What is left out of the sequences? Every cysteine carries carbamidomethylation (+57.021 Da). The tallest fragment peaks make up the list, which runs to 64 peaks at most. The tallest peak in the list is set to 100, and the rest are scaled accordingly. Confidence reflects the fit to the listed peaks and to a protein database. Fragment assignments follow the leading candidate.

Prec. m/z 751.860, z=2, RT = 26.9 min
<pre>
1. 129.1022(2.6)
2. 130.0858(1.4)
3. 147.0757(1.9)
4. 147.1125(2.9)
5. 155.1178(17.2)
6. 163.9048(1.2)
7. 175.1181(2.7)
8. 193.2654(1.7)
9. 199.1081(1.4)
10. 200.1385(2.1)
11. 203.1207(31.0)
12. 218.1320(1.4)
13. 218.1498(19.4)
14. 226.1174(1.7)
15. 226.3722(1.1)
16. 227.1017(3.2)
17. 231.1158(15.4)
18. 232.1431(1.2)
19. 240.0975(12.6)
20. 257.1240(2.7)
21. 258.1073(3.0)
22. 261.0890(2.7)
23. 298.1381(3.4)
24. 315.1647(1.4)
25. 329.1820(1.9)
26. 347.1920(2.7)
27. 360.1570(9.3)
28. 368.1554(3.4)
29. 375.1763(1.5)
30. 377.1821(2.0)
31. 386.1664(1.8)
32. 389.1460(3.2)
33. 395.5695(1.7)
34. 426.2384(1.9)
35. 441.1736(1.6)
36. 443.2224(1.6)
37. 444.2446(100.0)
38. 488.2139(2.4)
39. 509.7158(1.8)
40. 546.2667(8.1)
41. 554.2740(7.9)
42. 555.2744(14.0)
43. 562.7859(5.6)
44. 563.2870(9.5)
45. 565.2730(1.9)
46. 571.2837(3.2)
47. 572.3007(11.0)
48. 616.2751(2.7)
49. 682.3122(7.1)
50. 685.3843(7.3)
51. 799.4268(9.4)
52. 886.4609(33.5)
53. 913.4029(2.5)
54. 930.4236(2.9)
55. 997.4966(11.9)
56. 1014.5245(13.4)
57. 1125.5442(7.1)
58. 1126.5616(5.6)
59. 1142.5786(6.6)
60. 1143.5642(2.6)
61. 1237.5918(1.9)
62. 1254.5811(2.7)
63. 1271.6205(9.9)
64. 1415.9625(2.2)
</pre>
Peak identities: 147.1125: y1; 218.1498: y2; 347.1920: y3; 444.2446: y4; 572.3007: y5; 685.3843: y6; 799.4268: y7; 886.4609: y8; 1014.5245: y9; 1142.5786: y10; 1271.6205: y11; 231.1158: b2; 360.1570: b3; 488.2139: b4; 616.2751: b5; 129.1022: y1-H2O; 130.0858: y1-NH3; 200.1385: y2-H2O; 329.1820: y3-H2O; 426.2384: y4-H2O; 555.2744: y5-NH3; 997.4966: y9-NH3; 1125.5442: y10-NH3; 562.7859: y10-H2O++; 913.4029: b8-NH3; 203.1207: a2; 199.1081: internal PE-CO; 226.1174: internal QP; 227.1017: internal PE; 240.0975: internal EQ-H2O; 257.1240: internal QQ; 258.1073: internal EQ; 261.0890: internal ME; 298.1381: internal PEA; 315.1647: internal SNL; 368.1554: internal EQQ-H2O; 386.1664: internal EQQ; 389.1460: internal MEQ; 443.2224: internal QSNL; 563.2870: y10-H2O++ isotope
Proposed sequence: VMEQQSNLQPEAK picked at isotope +1
Assignment confidence: fairly confident, 90%
Modified residues: none; Elemental formula: C62H104N18O23S; Calculated mass: 1500.7242 Da; Intensity explained: 82%; Bonds covered: 11 of 12; Protein match: MAX gene-associated protein (MGA, Q8IWI9); Residues: 2147-2159

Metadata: The sample material stems from Homo sapiens. Cleaved with trypsin. MS/MS fragmentation: HCD.